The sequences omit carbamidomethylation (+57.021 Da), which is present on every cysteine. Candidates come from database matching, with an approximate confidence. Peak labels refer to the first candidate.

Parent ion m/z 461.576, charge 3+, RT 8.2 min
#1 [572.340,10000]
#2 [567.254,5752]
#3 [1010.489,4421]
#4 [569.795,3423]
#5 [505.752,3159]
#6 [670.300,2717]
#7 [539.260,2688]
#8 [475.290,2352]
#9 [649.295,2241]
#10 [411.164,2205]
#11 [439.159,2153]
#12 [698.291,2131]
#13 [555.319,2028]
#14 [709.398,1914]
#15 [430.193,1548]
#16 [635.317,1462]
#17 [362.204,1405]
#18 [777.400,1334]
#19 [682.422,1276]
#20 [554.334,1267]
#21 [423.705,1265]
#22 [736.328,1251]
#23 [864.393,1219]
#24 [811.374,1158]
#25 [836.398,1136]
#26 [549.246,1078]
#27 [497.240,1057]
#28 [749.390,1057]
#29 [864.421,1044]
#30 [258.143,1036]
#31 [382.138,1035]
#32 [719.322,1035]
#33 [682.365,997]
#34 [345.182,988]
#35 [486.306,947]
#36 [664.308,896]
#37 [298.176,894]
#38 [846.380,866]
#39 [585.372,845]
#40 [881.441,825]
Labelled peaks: y2-NH3 at 258.143, int. PLS at 298.176, y3-NH3 at 345.182, y3 at 362.204, int. EDH at 382.138, int. KGED at 430.193, int. GEDH at 439.159, y4 at 475.290, y9-NH3 2+ at 497.240, y9 2+ at 505.752, y5-H2O at 554.334, y5-NH3 at 555.319, y10 2+ at 569.795, y5 at 572.340, y11 2+ at 635.317, y6 at 709.398, b7 at 811.374, y9 at 1010.489
Hits:
#1 LMKGEDHPLSQK: 65%
#2 LMKGEDHPISQK: 35%
The sequence fits with Ile and with Leu.
Measured neutral mass: 1381.706 Da

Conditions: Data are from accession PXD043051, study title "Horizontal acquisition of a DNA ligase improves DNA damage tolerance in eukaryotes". Taxonomy: Adineta vaga. Sample details: material: whole animal soluble protein extract. Digestion: trypsin. Mass spectrometer: timsTOF Pro.